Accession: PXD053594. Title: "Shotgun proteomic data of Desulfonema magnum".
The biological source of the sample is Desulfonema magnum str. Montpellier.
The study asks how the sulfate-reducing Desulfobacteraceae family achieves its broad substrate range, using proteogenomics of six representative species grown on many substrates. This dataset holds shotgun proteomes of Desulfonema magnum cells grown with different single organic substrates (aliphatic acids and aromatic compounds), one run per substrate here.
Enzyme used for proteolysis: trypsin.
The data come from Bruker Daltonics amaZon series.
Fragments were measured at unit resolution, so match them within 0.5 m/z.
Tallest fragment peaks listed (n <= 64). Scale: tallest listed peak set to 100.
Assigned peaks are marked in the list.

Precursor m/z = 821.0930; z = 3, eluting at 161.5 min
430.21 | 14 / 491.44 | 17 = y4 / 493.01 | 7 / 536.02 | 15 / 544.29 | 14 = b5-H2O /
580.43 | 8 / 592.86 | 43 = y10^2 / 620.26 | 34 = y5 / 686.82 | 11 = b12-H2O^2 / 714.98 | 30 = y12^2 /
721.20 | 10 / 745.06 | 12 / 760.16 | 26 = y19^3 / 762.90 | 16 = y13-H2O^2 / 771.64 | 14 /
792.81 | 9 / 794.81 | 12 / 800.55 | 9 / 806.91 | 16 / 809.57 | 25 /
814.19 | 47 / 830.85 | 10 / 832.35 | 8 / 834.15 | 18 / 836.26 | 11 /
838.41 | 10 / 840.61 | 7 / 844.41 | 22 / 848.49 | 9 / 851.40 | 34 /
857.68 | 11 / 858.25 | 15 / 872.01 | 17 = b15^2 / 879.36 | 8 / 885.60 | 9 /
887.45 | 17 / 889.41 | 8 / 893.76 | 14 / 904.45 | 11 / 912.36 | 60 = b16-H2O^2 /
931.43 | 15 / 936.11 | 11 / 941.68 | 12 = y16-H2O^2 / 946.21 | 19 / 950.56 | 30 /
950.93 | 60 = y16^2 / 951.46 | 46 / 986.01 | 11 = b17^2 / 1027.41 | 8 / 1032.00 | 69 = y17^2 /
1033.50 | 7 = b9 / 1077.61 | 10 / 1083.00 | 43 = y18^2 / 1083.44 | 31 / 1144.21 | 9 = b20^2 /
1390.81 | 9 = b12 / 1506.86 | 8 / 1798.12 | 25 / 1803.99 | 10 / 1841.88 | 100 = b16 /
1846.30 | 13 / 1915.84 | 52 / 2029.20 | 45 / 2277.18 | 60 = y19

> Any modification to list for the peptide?
Yes, the peptide is modified: carbamidomethylation on C20.

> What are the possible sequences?
AIITYEDLNMLLNHTVEGVC[+57.0215]R [confident, 99%]

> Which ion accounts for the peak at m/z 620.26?
m/z 620.26 is y5: the last 5 residues (EGVCR), charge 1+.

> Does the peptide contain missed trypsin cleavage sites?
Zero.

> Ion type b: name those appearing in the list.
b9, b12, b15, b16, b17 and b20.

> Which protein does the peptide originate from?
GAF domain-containing protein (dnm_062400, A0A975GQR6), residues 20 to 40.